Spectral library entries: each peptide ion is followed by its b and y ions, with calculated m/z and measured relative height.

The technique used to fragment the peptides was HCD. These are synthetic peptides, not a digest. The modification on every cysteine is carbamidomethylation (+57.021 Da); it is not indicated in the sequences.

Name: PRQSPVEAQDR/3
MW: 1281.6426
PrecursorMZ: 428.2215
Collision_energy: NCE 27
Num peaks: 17
175.119 9 y1+
235.130 14 b4++
245.124 3 y4++
283.656 93 b5++
290.146 8 y2+
333.190 9 b6++
397.711 20 b7++
407.706 4 y7++
418.204 18 y3+
433.230 4 b8++
469.252 44 b4+
489.242 56 y4+
566.305 3 b5+
618.284 100 y5+
665.373 20 b6+
717.353 12 y6+
794.416 7 b7+

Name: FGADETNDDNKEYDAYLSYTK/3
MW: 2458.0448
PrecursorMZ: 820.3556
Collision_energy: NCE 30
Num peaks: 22
147.113 21 y1+
205.097 100 b2+
248.160 27 y2+
276.134 20 b3+
391.161 23 b4+
411.224 29 y3+
498.256 47 y4+
611.340 31 y5+
690.838 14 y11++
774.403 33 y6+
805.373 13 y13++
845.440 33 y7+
919.908 25 y15++
960.467 27 y8+
970.431 39 y16++
1034.953 35 y17++
1092.466 37 y18++
1123.531 36 y9+
1127.985 37 y19++
1156.495 62 y20++
1156.977 65 b20++
1252.573 19 y10+

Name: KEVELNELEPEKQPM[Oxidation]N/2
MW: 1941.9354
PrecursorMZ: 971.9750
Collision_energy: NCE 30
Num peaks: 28
133.061 1 y1+
258.145 4 b2+
280.096 9 y2+
357.213 6 b3+
377.149 100 y3+
486.256 5 b4+
505.208 5 y4+
599.340 8 b5+
633.302 6 y5+
713.383 3 b6+
783.904 4 b13++
832.430 2 b14++
842.425 11 b7+
843.406 5 y14++
859.398 27 y7+
905.948 4 b15++
955.509 11 b8+
988.440 5 y8+
1084.552 30 b9+
1101.525 4 y9+
1230.567 2 y10+
1310.647 4 b11+
1344.610 3 y11+
1438.742 4 b12+
1457.694 2 y12+
1566.801 12 b13+
1586.737 1 y13+
1685.805 1 y14+

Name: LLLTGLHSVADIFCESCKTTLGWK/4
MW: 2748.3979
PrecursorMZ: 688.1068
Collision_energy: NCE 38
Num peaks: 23
147.113 60 y1+
227.175 100 b2+
333.192 18 y2+
390.214 45 y3+
497.263 23 y8++
503.298 19 y4+
503.308 19 b10++
604.345 15 y5+
605.300 17 y10++
685.316 22 y11++
705.393 34 y6+
713.671 11 y18+++
758.850 22 y12++
815.392 23 y13++
833.488 13 y7+
841.751 11 y22+++
993.519 13 y8+
1001.474 24 y17++
1070.004 13 y18++
1080.551 29 y9+
1209.593 22 y10+
1369.624 37 y11+
1516.692 16 y12+

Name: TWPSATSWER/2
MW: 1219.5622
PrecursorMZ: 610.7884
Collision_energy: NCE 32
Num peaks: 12
175.119 10 y1+
288.134 22 b2+
304.162 2 y2+
467.225 43 y8++
490.241 3 y3+
560.265 2 y9++
577.273 6 y4+
678.321 10 y5+
731.336 1 b7+
749.358 14 y6+
836.390 25 y7+
933.442 100 y8+

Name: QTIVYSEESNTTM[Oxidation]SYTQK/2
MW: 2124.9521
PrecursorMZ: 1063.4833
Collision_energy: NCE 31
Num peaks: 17
147.113 8 y1+
230.114 98 b2+
275.171 14 y2+
343.198 100 b3+
376.219 71 y3+
442.266 75 b4+
539.282 13 y4+
626.314 54 y5+
773.350 35 y6+
874.398 18 y7+
975.445 18 y8+
1089.488 34 y9+
1176.520 58 y10+
1305.563 45 y11+
1434.605 14 y12+
1521.637 59 y13+
1684.701 18 y14+

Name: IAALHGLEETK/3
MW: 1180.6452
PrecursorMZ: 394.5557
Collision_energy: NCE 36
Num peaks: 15
147.113 60 y1+
185.128 17 b2+
248.160 100 y2+
256.166 6 b3+
377.203 14 y3+
407.209 68 y7++
463.751 4 y8++
499.269 2 y9++
506.246 17 y4+
534.788 2 y10++
563.330 14 b6+
619.330 12 y5+
676.351 75 y6+
813.410 30 y7+
926.494 2 y8+

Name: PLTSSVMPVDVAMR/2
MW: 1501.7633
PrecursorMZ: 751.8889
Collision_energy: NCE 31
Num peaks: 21
175.119 13 y1+
211.144 47 b2+
306.159 2 y2+
312.192 23 b3+
377.197 6 y3+
394.210 2 y7++
399.224 7 b4+
476.265 31 y4+
486.256 8 b5+
585.324 3 b6+
591.292 7 y5+
690.360 2 y6+
703.363 2 y13++
716.365 3 b7+
787.413 100 y7+
918.454 71 y8+
1017.522 32 y9+
1104.554 31 y10+
1191.586 43 y11+
1292.634 67 y12+
1405.718 7 y13+

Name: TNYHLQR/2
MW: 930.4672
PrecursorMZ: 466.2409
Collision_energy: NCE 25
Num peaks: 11
175.119 61 y1+
216.098 66 b2+
277.164 22 y4++
303.178 32 y2+
358.696 65 y5++
379.161 9 b3+
415.717 33 y6++
416.262 43 y3+
553.320 87 y4+
716.384 100 y5+
757.363 11 b6+

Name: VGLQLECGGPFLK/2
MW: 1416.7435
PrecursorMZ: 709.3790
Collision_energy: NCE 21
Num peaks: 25
147.113 29 y1+
157.097 3 b2+
260.197 18 y2+
270.181 18 b3+
398.240 50 b4+
407.265 2 y3+
504.318 19 y4+
511.324 37 b5+
561.340 12 y5+
574.792 56 y10++
618.361 28 y6+
631.334 52 y11++
640.366 26 b6+
659.845 21 y12++
778.392 68 y7+
800.397 8 b7+
857.419 6 b8+
907.434 100 y8+
914.440 10 b9+
1020.518 95 y9+
1148.577 28 y10+
1158.561 13 b11+
1261.661 3 y11+
1271.645 24 b12+
1318.682 7 y12+

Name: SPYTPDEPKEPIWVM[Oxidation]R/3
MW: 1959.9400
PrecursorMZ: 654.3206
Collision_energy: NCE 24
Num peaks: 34
175.119 1 y1+
185.092 18 b2+
304.155 1 y4++
322.154 1 y2+
348.155 11 b3+
360.697 1 y5++
409.223 14 y6++
449.203 23 b4+
473.744 1 y7++
508.240 1 b9++
537.792 1 y8++
572.761 7 b10++
586.318 16 y9++
607.302 9 y4+
621.288 1 b11++
650.840 5 y10++
661.283 2 b6+
677.830 2 b12++
708.353 4 y11++
720.386 2 y5+
756.879 100 y12++
770.870 1 b13++
790.325 7 b7+
807.403 40 y13++
817.439 20 y6+
887.378 1 b8+
888.935 46 y14++
937.461 2 y15++
946.482 5 y7+
1015.473 1 b9+
1074.576 1 y8+
1144.516 4 b10+
1171.629 3 y9+
1300.672 1 y10+